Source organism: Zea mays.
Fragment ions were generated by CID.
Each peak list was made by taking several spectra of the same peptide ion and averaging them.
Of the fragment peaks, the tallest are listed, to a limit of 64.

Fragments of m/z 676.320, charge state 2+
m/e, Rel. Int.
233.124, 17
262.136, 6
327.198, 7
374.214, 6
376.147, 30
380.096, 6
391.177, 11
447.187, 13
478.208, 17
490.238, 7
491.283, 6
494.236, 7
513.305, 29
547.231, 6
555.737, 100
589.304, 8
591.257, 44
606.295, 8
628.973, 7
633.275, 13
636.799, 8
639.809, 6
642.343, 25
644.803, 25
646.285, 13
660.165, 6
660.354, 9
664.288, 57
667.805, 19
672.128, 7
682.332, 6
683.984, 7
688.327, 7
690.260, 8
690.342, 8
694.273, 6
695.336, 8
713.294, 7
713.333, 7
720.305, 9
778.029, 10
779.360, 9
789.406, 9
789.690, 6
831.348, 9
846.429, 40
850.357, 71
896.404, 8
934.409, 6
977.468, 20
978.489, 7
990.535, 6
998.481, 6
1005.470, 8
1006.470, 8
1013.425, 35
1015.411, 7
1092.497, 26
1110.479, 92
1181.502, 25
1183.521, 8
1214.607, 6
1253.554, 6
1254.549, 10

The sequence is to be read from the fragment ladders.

The precursor is at m/z 676.320, its charge is 2+, and its neutral mass is 1350.625 Da.

Here is the y series, read from the C-terminus and starting from water plus a proton (19.018):
y2 262.136: +243.118 = tentatively D + K, or G + W, or R + S, order unknown
y3 391.177: +129.041 = E
y4 478.208: +87.031 = S
y5 664.288: +186.080 = W
y6 850.357: +186.069 = W
y7 1013.425: +163.068 = Y
y8 1110.479: +97.054 = P
y9 1181.502: +71.023 = A
Interval from the last y ion to the full peptide (MH+): 170.13 = a gap that this step does not resolve

These singly charged ions give only part of the sequence: <170.13>APYWWSE<243.118>.

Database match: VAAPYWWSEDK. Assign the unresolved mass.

170.13 = VA (calculated 170.106)
243.118 = DK (calculated 243.122)
The whole peptide comes to 1350.624 Da, against 1350.625 measured.

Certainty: very strong
Marked peaks: 262.136 y2, 391.177 y3, 478.208 y4, 664.288 y5, 850.357 y6, 1013.425 y7, 1110.479 y8, 555.737 y8^2+, 1181.502 y9, 591.257 y9^2+, 688.327 b6, 646.285 y5-18, 547.231 y8-17^2+, 667.805 p-17^2+, 633.275 int. PYWW, 720.305 int. PYWWS